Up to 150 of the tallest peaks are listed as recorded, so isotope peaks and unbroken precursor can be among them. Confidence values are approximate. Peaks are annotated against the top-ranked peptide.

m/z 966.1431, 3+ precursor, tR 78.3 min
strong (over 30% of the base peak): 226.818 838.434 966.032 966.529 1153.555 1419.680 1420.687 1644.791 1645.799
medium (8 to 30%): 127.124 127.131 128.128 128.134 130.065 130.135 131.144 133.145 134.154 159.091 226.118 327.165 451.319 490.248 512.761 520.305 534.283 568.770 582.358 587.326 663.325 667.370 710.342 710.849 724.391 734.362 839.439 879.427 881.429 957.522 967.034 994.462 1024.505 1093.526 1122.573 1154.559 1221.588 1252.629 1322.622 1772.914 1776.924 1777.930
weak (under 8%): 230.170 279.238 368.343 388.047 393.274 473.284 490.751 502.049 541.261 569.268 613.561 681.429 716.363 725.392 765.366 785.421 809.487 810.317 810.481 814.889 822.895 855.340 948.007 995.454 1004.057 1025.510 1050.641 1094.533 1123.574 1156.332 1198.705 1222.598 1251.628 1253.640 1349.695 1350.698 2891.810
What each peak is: y(4) 473.284 | y(5) +N 587.326 | y(6) +E 716.363 | y(7) +Y 879.427 | y(8) +D 994.462 | y(9) +V 1093.526 | y(10) +Q 1221.588 | y(11) +T 1322.622 | y(12) +P 1419.680 | y(12)(2+) 710.342 | y(14) +PQ 1644.791 | y(14)(2+) 822.895 | b(3) +[+304.2071]-GSA 520.305 | b(4) +F 667.370 | b(5) +G 724.391 | b(6) +N 838.434 | b(7) +W 1024.505 | b(8) +E 1153.555 | b(9) +V 1252.629 | b(10) +P 1349.695 | y(13)-H2O(2+) 765.366 | internal PQ 226.118 | internal QPT 327.165 | internal PTQVD 541.261 | imm W 159.091 | tag reporter 127.124 | tag reporter 127.131 | tag reporter 128.128 | tag reporter 128.134 | tag reporter 130.135 | tag reporter 131.144 | tag reporter 133.145 | tag reporter 134.154 | y(12)(2+) 13C 710.849 | b(5) 13C 725.392 | b(6) 13C 839.439 | b(7) 13C 1025.510 | y(9) 13C 1094.533 | b(8) 13C 1154.559 | y(10) 13C 1222.598 | b(9) 13C 1253.640 | b(10) 13C 1350.698 | y(12) 13C 1420.687 | y(14) 13C 1645.799
Possible sequences:
* [+304.2071]-GSAFGNWEVPQPTQVDYENNLAR (confidence 99%)
Molecular formula: C122[13C]7H191N33[15N]2O41
Monoisotopic mass: 2895.4112 Da
Error: -1.3 ppm
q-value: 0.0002
Protein match: tRNA 2-selenouridine synthase (selU, Q6MK43)
Species: Bdellovibrio bacteriovorus
Neutral mass: 2895.407 Da

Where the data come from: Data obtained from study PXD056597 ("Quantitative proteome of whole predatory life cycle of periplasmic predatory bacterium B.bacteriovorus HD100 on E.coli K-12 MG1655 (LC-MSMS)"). Organism: Bdellovibrio bacteriovorus HD100. Recorded for this sample: strain: HD100 and K-12 MG1655; material: cell pellet; genotype: wild type; medium: Ca/HEPES buffer. The digestion used trypsin. Source instrument: Orbitrap Fusion Lumos.